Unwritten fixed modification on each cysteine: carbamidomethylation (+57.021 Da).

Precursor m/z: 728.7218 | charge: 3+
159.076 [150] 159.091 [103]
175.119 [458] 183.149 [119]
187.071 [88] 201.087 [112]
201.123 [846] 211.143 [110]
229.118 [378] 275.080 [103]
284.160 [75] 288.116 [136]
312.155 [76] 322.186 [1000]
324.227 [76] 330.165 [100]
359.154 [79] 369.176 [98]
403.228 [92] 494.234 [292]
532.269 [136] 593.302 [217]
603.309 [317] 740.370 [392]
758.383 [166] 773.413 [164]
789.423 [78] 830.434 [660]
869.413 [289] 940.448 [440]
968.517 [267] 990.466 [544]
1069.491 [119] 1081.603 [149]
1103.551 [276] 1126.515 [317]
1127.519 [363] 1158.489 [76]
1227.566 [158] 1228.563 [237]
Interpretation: LNDKWTPIILCGGLAEIDR
Posterior probability: 98%
Chemical formula: C97H158N26O29S
Cleavages seen: 10 of 18
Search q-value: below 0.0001
Protein: ATP synthase epsilon chain, chloroplastic (atpE, A0T0D1)
Organism: Phaeodactylum tricornutum
Neutral mass: 2183.144 Da
Ion assignments: y1 = 175.119 | y3 = 403.228 | y4 = 532.269 | y5 = 603.309 | y7 = 773.413 | y8 = 830.434 | y9 = 990.466 | y10 = 1103.551 | b6 = 758.383 | b8 = 968.517 | b9 = 1081.603 | b6-H2O = 740.370 | int. CGG = 275.080 | int. PII = 324.227 | imm. W = 159.091

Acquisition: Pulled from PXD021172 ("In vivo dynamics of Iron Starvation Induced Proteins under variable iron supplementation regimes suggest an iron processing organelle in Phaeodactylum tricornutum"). Sample from Phaeodactylum tricornutum. Sample details: material: cells. The protein sample was treated with trypsin for digestion. Instrument = Q Exactive Plus.